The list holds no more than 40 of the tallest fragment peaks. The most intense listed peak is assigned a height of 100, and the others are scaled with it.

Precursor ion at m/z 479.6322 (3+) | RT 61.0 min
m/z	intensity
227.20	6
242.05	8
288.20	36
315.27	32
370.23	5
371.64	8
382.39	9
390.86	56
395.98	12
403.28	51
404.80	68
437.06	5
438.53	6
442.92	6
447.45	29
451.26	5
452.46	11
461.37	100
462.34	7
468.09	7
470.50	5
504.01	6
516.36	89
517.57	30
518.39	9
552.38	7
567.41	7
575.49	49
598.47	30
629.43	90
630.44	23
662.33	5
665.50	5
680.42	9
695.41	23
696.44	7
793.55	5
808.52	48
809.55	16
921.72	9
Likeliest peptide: LQKPDLILLDLR
ID confidence: 99%
Mods: none | Formula: C66H117N17O18 | Precursor error: -1.0 ppm | Intensity explained: 77% | Cleavages seen: 8 of 11 | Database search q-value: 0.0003 | Order taken from the database: P4-L6, L11-R12
Fragment annotation: 461.37 = b8++, 629.43 = y5+, 516.36 = y4+, 404.80 = b7++, 403.28 = y3+, 575.49 = b10++, 808.52 = b7+, 288.20 = y2+, 315.27 = y5++, 598.47 = y10++, 695.41 = b6+, 630.44 = y5+ isotope, 809.55 = b7+ isotope, 395.98 = b7-H2O++, 452.46 = b8-H2O++, 921.72 = b8+, 371.64 = y6++, 242.05 = b2+, 696.44 = b6+ isotope, 662.33 = y11++, 370.23 = b3+

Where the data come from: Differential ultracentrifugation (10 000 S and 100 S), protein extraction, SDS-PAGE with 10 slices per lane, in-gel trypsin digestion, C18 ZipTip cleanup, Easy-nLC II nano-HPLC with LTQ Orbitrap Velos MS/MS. The digesting enzyme was trypsin. The fragmentation method was CID, and the measurements were made on LTQ Orbitrap Velos. Fragments were measured at unit resolution, so match them within 0.5 m/z.